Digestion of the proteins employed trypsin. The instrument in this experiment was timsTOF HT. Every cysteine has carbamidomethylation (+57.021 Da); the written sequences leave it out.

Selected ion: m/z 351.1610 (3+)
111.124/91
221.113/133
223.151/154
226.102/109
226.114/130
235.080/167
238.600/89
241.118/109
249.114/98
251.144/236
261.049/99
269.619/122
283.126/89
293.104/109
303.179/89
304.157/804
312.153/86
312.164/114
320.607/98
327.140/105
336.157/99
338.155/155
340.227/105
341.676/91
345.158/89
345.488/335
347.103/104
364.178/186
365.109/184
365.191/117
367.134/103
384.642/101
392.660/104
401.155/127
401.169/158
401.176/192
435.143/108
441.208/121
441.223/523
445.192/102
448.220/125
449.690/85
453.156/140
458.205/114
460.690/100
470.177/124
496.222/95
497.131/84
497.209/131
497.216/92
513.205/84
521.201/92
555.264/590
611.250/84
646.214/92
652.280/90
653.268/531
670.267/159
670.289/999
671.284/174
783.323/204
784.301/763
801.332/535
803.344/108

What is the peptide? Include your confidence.
HIMDNHER [99%]

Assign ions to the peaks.
y3^2+ at 221.11, b4^2+ at 249.11, y4-17^2+ at 269.62, y2 at 304.16, y5-17^2+ at 327.14, parent-18^3+ at 345.16, parent-17^3+ at 345.49, b3-18 at 364.18, DNH internal at 367.13, y6-17^2+ at 392.66, y6^2+ at 401.17, y3 at 441.22, b4 at 497.22, y4 at 555.26, b5 at 611.25, y5-18 at 652.28, y5-17 at 653.27, y5 at 670.29, y6-18 at 783.32, y6-17 at 784.30, y6 at 801.33

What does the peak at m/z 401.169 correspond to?
The ion observed at m/z 401.169 is y6^2+. It represents the last 6 residues (MDNHER), charge 2+.